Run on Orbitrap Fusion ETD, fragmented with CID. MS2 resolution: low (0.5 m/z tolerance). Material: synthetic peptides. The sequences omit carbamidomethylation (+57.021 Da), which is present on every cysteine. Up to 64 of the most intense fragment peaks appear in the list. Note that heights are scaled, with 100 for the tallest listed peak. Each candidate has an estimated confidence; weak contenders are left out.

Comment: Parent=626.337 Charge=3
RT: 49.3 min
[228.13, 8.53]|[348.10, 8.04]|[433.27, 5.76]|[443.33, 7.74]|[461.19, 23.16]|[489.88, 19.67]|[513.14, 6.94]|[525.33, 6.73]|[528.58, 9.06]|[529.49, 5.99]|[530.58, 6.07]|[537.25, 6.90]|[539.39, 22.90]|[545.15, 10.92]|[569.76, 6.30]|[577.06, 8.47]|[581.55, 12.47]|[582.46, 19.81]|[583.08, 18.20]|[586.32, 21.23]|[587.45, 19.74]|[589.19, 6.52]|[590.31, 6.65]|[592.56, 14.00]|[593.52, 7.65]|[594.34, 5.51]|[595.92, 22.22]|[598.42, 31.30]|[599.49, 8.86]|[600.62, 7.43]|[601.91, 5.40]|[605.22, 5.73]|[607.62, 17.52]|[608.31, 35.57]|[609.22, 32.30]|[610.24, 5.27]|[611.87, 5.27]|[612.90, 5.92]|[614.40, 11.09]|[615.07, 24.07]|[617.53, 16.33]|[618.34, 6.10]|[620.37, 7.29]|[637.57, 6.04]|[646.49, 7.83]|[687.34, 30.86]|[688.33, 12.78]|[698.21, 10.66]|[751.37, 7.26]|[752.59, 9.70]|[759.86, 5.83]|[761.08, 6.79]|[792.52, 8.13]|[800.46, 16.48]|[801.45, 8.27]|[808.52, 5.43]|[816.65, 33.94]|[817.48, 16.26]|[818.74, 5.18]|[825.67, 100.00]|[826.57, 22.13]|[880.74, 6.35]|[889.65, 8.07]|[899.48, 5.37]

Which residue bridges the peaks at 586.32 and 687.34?
The spacing comes out at 101.02. That corresponds to threonine (T), residue mass 101.05.

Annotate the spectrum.
y5 586.32; y6 +T 687.34; y7 +L 800.46; y8 +V 899.48; y13++ 761.08; y14++ +E 825.67; y15++ +Q 889.65; b2 +VQ 228.13; b8++ 489.88; b9++ +V 539.39; b10++ +L 595.92; b11++ +T 646.49; b14++ or y14-H2O++ 816.65; y6 isotope 688.33; y7 isotope 801.45

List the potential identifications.
VQEQQHLDVLTGFHLL - 0.99

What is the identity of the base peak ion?
The annotation at m/z 825.67 is y14++, which stands for the last 14 residues (EQQHLDVLTGFHLL), charge 2+.

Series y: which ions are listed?
y5, y6, y7, y8, y13, y14 and y15.

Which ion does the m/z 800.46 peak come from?
That peak, m/z 800.46, is y7: the last 7 residues (LTGFHLL), charge 1+.

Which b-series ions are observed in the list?
b2, b8, b9, b10 and b11.